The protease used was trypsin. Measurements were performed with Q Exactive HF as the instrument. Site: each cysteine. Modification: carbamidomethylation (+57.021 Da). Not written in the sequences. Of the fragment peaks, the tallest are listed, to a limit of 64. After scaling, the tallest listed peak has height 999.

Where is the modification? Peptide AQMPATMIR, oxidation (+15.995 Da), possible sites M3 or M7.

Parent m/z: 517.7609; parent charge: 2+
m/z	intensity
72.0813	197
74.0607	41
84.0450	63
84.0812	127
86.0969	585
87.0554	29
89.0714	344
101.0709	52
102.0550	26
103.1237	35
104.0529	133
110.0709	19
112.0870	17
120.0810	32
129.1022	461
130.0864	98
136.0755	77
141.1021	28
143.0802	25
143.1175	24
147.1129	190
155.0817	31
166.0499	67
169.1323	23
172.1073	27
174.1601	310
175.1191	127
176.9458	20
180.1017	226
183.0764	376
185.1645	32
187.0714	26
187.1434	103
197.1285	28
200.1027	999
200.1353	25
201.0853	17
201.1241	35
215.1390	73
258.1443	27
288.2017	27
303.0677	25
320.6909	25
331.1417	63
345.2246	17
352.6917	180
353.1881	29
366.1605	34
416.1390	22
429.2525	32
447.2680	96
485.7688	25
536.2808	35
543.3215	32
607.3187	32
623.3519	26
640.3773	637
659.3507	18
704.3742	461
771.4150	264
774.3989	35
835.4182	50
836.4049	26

Judged by b3 at 331.1417, y6(2+) at 352.6917 and y6 at 704.3742, the fit is to M7 and not to M3. Assigned site M7: AQMPATM[Oxidation]IR.

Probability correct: 0.98
Assignments: 175.12 -> y1; 288.20 -> y2; 536.28 -> y4; 607.32 -> y5; 704.37 -> y6; 352.69 -> y6(2+); 835.42 -> y7; 200.10 -> b2; 331.14 -> b3; 543.32 -> y5-64; 640.38 -> y6-64; 320.69 -> y6-64(2+); 771.42 -> y7-64; 183.08 -> b2-17; 172.11 -> a2; 74.06 -> immonium T; 84.05 -> immonium Q-17; 86.10 -> immonium L/I; 101.07 -> immonium Q; 104.05 -> immonium M; 112.09 -> immonium R-17